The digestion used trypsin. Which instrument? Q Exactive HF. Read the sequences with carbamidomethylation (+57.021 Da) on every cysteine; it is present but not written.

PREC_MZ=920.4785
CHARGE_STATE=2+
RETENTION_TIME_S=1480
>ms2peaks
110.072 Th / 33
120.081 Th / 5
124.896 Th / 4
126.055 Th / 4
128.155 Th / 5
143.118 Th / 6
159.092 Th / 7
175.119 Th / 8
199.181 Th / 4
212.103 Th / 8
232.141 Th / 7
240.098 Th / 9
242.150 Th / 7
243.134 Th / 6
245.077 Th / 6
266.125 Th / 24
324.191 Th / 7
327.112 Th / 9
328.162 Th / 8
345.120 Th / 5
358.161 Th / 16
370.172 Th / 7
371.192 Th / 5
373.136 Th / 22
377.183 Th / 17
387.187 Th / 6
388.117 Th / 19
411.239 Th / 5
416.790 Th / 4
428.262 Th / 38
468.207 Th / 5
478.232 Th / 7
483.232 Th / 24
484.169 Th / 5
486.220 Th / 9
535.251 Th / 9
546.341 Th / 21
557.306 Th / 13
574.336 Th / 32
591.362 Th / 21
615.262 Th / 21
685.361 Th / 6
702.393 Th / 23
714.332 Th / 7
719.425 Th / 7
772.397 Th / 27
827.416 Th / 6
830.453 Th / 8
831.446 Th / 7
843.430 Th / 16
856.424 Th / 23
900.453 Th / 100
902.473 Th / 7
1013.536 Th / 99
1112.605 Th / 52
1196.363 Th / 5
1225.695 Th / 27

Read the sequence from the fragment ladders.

The precursor ion at m/z 920.4785 carries charge 2+, so its neutral mass is 1838.942 Da.

y series, read from the C-terminus, beginning at water plus a proton (19.018):
y1 175.119: +156.101 = R
y2 232.141: +57.022 = G
y4 428.262: +196.121 = a gap, perhaps P + V
y5 557.306: +129.044 = E
y6 685.361: +128.055 = Q
y7 772.397: +87.036 = S
y8 843.430: +71.033 = A
y9 900.453: +57.023 = G
y10 1013.536: +113.083 = L/I
y11 1112.605: +99.069 = V
y12 1225.695: +113.090 = L/I
Difference between MH+ and the last y ion: 614.25 = a gap of unknown composition

Starting from a proton (1.007), the b series reads from the N-terminus:
b2 243.134: +242.127 = a gap, perhaps E + L/I, or K + N
b3 358.161: +115.027 = D
b5 615.262: +257.101 = a gap, perhaps A + W, or C(+57.02) + P, or E + Q
b7 827.416: +212.154 = a gap, perhaps L/I + V

Result: {242.127}D{257.101}LVLGASQE{196.121}GR, incomplete where a mass is shown. Read L as L or I.

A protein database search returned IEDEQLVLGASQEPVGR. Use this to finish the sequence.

242.127 Da is IE, whose residues add up to 242.127.
257.101 Da is EQ, whose residues add up to 257.101.
196.121 Da is PV, whose residues add up to 196.121.
The whole peptide comes to 1838.937 Da, against 1838.942 measured.

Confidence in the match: very strong, 98%
Fragment ions: 900.453 = y9, 1013.536 = y10, 1112.605 = y11, 428.262 = y4, 1225.695 = y12, 772.397 = y7, 373.136 = DEQ internal, 615.262 = b5, 358.161 = b3, 843.430 = y8, 557.306 = y5, 486.220 = DEQL internal, 175.119 = y1, 232.141 = y2, 242.150 = QL internal, 245.077 = ED internal, 685.361 = y6, 243.134 = b2, 827.416 = b7, 411.239 = y4-NH3, 371.192 = EQL internal